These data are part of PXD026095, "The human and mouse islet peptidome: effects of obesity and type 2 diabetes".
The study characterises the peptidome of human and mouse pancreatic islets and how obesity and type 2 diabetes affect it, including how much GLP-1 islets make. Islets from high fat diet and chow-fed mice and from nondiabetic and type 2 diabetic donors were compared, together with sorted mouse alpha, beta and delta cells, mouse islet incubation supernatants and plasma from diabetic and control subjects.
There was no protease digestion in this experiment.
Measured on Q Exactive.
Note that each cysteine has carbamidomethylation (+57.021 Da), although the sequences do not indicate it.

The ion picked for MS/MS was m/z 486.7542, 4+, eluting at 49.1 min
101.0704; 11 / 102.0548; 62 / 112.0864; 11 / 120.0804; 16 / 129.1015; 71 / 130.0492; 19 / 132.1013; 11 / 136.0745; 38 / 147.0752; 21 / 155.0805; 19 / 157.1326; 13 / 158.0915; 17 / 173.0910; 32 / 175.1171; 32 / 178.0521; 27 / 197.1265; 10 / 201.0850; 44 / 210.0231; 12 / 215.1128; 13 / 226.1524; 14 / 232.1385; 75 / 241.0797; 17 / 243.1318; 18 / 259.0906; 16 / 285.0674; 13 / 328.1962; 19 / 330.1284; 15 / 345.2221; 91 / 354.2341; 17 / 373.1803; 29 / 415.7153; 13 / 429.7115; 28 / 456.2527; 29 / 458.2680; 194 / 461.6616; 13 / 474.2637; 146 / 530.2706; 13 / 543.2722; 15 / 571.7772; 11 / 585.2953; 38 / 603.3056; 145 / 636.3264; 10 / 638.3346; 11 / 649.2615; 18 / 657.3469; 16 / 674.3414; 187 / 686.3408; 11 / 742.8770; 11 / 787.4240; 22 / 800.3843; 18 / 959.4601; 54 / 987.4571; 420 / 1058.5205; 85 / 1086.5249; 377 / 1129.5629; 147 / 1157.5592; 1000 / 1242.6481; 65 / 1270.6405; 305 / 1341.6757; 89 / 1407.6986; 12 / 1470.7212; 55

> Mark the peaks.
[(175.1171, "y1 +R"), (232.1385, "y2 +G"), (345.2221, "y3 +L"), (474.2637, "y4 +E"), (603.3056, "y5 +E"), (674.3414, "y6 +A"), (787.4240, "y7 +I"), (243.1318, "b4(2+)"), (429.7115, "b7(2+) +FPE"), (987.4571, "b8 +E"), (1086.5249, "b9 +V"), (1157.5592, "b10 +A"), (1270.6405, "b11 +I"), (1341.6757, "b12 +A"), (1470.7212, "b13 +E"), (800.3843, "b14(2+) +E"), (158.0915, "y1-17"), (215.1128, "y2-17"), (328.1962, "y3-17"), (456.2527, "y4-18"), (585.2953, "y5-18"), (959.4601, "a8"), (1129.5629, "a10"), (1242.6481, "a11"), (173.0910, "int(AE-28)"), (201.0850, "int(AE)"), (241.0797, "int(EE-18)"), (259.0906, "int(EE)"), (330.1284, "int(AEE)"), (102.0548, "immonium E"), (112.0864, "immonium R-17"), (120.0804, "immonium F")]

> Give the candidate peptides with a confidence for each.
GRRDFPEEVAIAEELGR
Probability correct: 99%

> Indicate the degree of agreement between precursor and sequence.
The calculated m/z equals 486.7538; accordingly, the error equals +0.8 ppm.